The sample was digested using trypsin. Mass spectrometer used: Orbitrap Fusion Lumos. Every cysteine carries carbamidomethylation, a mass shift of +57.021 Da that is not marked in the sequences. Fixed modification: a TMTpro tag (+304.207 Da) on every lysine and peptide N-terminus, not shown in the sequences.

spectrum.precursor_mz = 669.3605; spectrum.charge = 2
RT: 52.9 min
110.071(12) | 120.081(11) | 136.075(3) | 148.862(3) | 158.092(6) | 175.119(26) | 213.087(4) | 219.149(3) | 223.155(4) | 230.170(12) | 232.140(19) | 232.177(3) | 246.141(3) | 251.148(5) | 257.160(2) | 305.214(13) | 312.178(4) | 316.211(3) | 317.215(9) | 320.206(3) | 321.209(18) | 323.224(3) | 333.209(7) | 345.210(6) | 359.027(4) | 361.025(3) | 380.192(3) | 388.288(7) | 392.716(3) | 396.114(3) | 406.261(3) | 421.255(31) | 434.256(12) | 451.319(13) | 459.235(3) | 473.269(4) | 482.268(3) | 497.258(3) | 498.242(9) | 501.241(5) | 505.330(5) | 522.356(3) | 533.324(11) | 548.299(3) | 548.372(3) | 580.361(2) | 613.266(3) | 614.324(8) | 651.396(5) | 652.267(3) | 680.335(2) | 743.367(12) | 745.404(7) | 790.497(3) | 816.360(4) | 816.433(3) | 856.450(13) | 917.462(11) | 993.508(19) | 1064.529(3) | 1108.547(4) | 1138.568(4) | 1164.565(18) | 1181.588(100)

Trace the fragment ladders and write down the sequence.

Since the precursor at m/z 669.3605 has charge 2+, its neutral mass is 1336.706 Da.

We read the y series from the C-terminus, starting from water plus a proton (19.018):
y1 175.119: +156.101 = R
y3 421.255: +246.136 = a mass that would fit F + V
y? 680.335: +259.080 = a mass that would fit C(+57.02) + V, or M + Q
Gap from the last y ion to MH+: 657.38 = unidentified residues

b series read N-terminus first; origin at a proton (1.007):
b1 406.261: +405.254 = T with the terminal +304.21
b2 505.330: +99.069 = V
b? 917.462: +412.132 = unidentified residues
b? 1064.529: +147.067 = F
What is left from the last b ion to MH+ less water: 255.17 = a mass that would fit R + V

From b 505.330, y 680.335 and the neutral mass: 153.06 = H(+15.99)
From b 1064.529, y 175.119 and the neutral mass: 99.07 = V

The steps fix TVH[+15.9949]{259.080}FVR, where a mass stands for residues that they leave open.

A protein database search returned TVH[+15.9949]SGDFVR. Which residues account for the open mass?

SGD weighs 259.080, for the gap of 259.080.
Total: 1336.706 Da calculated, 1336.706 Da from the precursor.

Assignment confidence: good, 90%
Peaks accounted for:
m/z 175.12: y1
m/z 421.26: y3
m/z 680.34: y6
m/z 406.26: b1
m/z 505.33: b2
m/z 917.46: b6
m/z 459.24: b6 2+
m/z 1064.53: b7
m/z 158.09: y1-NH3
m/z 257.16: y2-NH3
m/z 816.36: y7-NH3
m/z 392.72: b5-H2O 2+
m/z 110.07: imm(H)
m/z 120.08: imm(F)
m/z 305.21: whole tag